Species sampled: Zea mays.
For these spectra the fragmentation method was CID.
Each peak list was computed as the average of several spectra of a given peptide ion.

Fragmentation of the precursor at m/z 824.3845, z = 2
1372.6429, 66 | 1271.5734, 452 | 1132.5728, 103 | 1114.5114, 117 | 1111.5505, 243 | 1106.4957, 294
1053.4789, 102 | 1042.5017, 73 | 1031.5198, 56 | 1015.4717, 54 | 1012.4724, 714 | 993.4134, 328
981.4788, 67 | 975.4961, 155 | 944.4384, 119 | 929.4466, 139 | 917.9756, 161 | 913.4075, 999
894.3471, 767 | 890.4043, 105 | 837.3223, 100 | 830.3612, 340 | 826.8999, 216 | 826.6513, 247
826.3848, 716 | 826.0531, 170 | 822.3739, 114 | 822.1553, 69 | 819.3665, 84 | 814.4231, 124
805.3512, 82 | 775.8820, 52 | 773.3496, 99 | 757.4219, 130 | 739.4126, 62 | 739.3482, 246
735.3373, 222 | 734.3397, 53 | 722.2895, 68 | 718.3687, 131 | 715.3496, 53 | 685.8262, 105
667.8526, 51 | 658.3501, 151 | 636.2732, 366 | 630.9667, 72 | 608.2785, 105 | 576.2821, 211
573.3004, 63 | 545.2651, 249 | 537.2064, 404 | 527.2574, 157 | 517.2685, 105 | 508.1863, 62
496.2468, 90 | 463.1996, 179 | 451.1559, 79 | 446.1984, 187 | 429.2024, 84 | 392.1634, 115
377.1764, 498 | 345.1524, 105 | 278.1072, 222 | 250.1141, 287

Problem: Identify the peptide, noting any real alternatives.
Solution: NYVC(+57.02)VVSSYLAC(+57.02)GR
Conf.: firm

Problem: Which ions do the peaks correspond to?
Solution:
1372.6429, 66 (none) | 1271.5734, 452 (y(11)) | 1132.5728, 103 (none) | 1114.5114, 117 (none) | 1111.5505, 243 (y(10)) | 1106.4957, 294 (none)
1053.4789, 102 (none) | 1042.5017, 73 (none) | 1031.5198, 56 (none) | 1015.4717, 54 (none) | 1012.4724, 714 (y(9)) | 993.4134, 328 (none)
981.4788, 67 (none) | 975.4961, 155 (none) | 944.4384, 119 (none) | 929.4466, 139 (none) | 917.9756, 161 (none) | 913.4075, 999 (y(8))
894.3471, 767 (none) | 890.4043, 105 (none) | 837.3223, 100 (none) | 830.3612, 340 (none) | 826.8999, 216 (none) | 826.6513, 247 (none)
826.3848, 716 (y(7)) | 826.0531, 170 (none) | 822.3739, 114 (b(7)) | 822.1553, 69 (none) | 819.3665, 84 (none) | 814.4231, 124 (none)
805.3512, 82 (b(7)-NH3) | 775.8820, 52 (none) | 773.3496, 99 (none) | 757.4219, 130 (none) | 739.4126, 62 (none) | 739.3482, 246 (y(6))
735.3373, 222 (b(6)) | 734.3397, 53 (none) | 722.2895, 68 (none) | 718.3687, 131 (none) | 715.3496, 53 (none) | 685.8262, 105 (y(12)++)
667.8526, 51 (none) | 658.3501, 151 (none) | 636.2732, 366 (b(5)) | 630.9667, 72 (none) | 608.2785, 105 (a(5)) | 576.2821, 211 (y(5))
573.3004, 63 (none) | 545.2651, 249 (none) | 537.2064, 404 (b(4)) | 527.2574, 157 (none) | 517.2685, 105 (none) | 508.1863, 62 (none)
496.2468, 90 (none) | 463.1996, 179 (y(4)) | 451.1559, 79 (none) | 446.1984, 187 (internal C(+57.02)VVS) | 429.2024, 84 (none) | 392.1634, 115 (y(3))
377.1764, 498 (b(3)) | 345.1524, 105 (internal LAC(+57.02)) | 278.1072, 222 (b(2)) | 250.1141, 287 (a(2))

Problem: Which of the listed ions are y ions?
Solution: y3, y4, y5, y6, y7, y8, y9, y10, y11 and y12.

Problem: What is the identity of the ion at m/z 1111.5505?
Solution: m/z 1111.5505 = y(10); the last 10 residues (VVSSYLACGR), charge 1+.

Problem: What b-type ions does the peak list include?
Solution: b2, b3, b4, b5, b6 and b7.

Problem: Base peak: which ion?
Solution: The m/z 913.4075 peak is y(8), meaning the last 8 residues (SSYLACGR), charge 1+.